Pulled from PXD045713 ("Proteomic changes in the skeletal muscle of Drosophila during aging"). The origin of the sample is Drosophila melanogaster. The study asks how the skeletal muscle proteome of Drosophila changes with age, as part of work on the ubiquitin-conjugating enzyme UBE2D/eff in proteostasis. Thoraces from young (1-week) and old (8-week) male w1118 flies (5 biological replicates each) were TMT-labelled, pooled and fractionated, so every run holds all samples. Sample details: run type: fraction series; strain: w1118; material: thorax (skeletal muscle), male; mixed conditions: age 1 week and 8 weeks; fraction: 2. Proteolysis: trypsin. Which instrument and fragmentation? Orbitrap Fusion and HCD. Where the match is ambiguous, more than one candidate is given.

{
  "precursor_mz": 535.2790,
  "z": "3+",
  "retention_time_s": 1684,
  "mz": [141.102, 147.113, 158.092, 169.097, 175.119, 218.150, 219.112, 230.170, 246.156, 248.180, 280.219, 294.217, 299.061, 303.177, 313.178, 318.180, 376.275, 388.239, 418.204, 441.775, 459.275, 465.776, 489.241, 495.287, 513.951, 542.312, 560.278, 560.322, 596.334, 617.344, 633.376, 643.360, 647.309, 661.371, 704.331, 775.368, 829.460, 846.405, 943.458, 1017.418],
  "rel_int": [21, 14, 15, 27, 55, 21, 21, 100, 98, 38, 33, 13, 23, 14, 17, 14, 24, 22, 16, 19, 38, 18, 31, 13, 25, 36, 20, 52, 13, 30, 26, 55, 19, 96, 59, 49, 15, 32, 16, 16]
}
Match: (tmt)-GTATTPAAGSAAGDAR [secure]
PTMs: a TMT 6/10/11-plex tag on the N-terminus
Molecular formula: C62[13C]4H111N20[15N]O25
Calculated monoisotopic mass: 1602.8165 Da
Share of listed intensity explained: 71%
Bonds covered: 13 of 15
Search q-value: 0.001
Protein: Disks large 1 tumor suppressor protein (dlg1, P31007)
Residues: 304-319
Observed mass: 1602.815 Da
Interpreted peaks:
141.102: internal PA-CO
158.092: y1-NH3
169.097: internal PA
175.119: y1
230.170: intact tag
246.156: y2
388.239: b2
418.204: y4
459.275: b3
489.241: y5
542.312: b4-H2O
560.278: y6
560.322: b4
633.376: a5
643.360: b5-H2O
647.309: y7
661.371: b5
704.331: y8
775.368: y9
829.460: b7
846.405: y10
943.458: y11